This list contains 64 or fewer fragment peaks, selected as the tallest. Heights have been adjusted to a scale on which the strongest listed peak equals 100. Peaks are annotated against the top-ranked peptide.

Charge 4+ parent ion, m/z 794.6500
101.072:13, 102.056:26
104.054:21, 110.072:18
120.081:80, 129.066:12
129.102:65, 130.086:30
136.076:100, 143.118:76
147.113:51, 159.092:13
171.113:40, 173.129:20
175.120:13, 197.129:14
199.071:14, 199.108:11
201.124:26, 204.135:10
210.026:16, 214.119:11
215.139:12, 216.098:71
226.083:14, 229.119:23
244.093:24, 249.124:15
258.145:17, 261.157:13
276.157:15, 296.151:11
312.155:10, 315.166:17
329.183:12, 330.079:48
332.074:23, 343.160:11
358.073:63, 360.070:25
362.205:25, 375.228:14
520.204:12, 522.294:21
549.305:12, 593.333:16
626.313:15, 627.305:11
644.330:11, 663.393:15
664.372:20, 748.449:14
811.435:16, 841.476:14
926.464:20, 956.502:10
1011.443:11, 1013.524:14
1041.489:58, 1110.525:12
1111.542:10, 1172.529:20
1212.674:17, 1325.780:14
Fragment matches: 147.113 y1 +K | 261.157 y2 +N | 362.205 y3 +T | 1212.674 y10 | 1325.780 y11 +I | 663.393 y11++ | 748.449 y13++ +GI | 841.476 y15++ +GE | 1013.524 y18++ +DDN | 216.098 b2 +TN | 315.166 b3 +V | 644.330 b6 +ESL | 129.102 y1-H2O | 130.086 y1-NH3 | 199.071 b2-NH3 | 626.313 b6-H2O | 627.305 b6-NH3 | 226.083 GEG-H2O internal | 244.093 GEG internal | 329.183 LTN internal | 343.160 NVE internal | 102.056 imm. E | 110.072 imm. H | 120.081 imm. F | 136.076 imm. Y
Assignment: TNVESLVNEYDDNGEGIILFRPSHLTNK at M+1
Match probability: 0.85
Not ruled out: something unlisted 0.15
Elemental formula: C138H216N38O48 | Theoretical neutral mass: 3173.5629 Da | Matched intensity: 46% | Cleavages seen: 11 of 27 | Source protein: Protein disulfide-isomerase A3 (PDIA3, P30101) | Residues: 187-214 | Observed mass: 3174.571 Da (M+1 peak) | Order taken from the database: T1-N2, E4-L6, V7-Y10, D11-N13, G14-E15, G16-I17, L19-L25

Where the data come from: The sample derives from Homo sapiens. Conditions of this sample: material: ejaculated spermatozoa. MS/MS fragmentation: HCD.